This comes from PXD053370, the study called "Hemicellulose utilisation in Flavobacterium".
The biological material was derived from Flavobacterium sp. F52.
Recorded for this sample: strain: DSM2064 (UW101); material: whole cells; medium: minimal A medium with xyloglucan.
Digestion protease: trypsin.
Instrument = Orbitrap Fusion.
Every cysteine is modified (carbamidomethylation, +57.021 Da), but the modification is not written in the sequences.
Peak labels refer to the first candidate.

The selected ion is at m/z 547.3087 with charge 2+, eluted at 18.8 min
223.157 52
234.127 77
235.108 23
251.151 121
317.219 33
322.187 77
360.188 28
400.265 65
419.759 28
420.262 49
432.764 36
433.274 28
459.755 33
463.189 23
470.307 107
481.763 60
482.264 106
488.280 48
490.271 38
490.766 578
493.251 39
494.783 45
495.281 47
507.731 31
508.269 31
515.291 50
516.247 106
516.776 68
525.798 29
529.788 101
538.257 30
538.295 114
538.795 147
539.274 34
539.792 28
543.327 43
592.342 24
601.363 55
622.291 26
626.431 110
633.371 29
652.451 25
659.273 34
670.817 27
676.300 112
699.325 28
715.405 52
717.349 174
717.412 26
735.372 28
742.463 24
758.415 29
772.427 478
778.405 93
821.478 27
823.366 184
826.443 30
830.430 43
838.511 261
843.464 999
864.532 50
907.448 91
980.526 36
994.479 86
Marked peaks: 488.280 (y4+), 601.363 (y5+), 715.405 (y6+), 772.427 (y7+), 843.464 (y8+), 980.526 (y9+), 490.766 (y9++), 251.151 (b2+), 322.187 (b3+), 493.251 (b5+), 735.372 (b7+), 826.443 (y8-NH3+), 481.763 (y9-H2O++), 223.157 (a2+), 538.295 (p-H2O++), 538.795 (p-NH3++)
Best candidate: LHAGNIELAR - 99%
Mass error: -1.0 ppm
Bonds covered: 7 of 9
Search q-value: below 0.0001
Order taken from the database: L8-R10
Probable second peptide in the scan: DFLSDDPKR (2+), giving 400.265 (y3+), 515.291 (y4+), 717.349 (y6+), 830.430 (y7+)